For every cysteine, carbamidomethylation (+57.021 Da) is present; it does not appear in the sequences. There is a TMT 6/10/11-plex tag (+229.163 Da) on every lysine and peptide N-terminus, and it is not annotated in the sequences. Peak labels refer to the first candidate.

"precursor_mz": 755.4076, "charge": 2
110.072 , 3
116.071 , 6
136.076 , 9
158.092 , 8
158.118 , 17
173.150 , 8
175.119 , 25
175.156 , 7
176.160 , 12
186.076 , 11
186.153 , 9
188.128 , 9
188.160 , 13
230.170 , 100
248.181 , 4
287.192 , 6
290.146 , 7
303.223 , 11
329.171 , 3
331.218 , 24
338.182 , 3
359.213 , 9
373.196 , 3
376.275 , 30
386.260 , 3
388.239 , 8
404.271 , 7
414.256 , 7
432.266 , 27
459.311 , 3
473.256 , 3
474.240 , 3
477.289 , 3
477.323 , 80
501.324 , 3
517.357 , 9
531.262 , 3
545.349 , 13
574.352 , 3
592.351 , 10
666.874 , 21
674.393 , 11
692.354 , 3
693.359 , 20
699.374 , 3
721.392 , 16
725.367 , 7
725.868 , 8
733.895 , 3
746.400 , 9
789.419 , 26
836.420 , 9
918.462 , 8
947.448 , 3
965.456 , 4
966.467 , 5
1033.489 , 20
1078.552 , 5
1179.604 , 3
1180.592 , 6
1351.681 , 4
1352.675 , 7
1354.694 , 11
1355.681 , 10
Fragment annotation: 376.275 y1; 477.323 y2; 592.351 y3; 721.392 y4; 836.420 y5; 965.456 y6; 1078.552 y7; 1179.604 y8; 331.218 b1; 432.266 b2; 545.349 b3; 674.393 b4; 789.419 b5; 918.462 b6; 1033.489 b7; 459.311 y2-H2O; 947.448 y6-H2O; 531.262 y7-NH3 2+; 414.256 b2-H2O; 303.223 a1; 404.271 a2; 517.357 a3; 746.400 prec-H2O 2+; 230.170 whole tag
Peptide call: TTIEDEDTK
Assignment confidence: firm, 99%
PTMs: only the fixed ones
Calculated mass: 1508.7976 Da
Intensity explained: 59%
Bond coverage: 8 of 8
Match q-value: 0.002
From protein: Calcium/calmodulin-dependent protein kinase type II subunit alpha (Camk2a, P11798)
Location: 336-344
Termini: one end was not made by the enzyme

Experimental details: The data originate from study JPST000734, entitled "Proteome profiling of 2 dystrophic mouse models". Taxonomy: Mus musculus. The sample: strain: C57BL/6 background; material: tibialis anterior muscle; health: mixed: healthy and Duchenne muscular dystrophy models; time: 80 weeks of age; multiplexed genotypes: wild type, mdx, mdx52 (3 mice each); fraction: IEF fraction 16. Digestion: trypsin. Tandem mass spectra were obtained on Q Exactive by means of HCD fragmentation.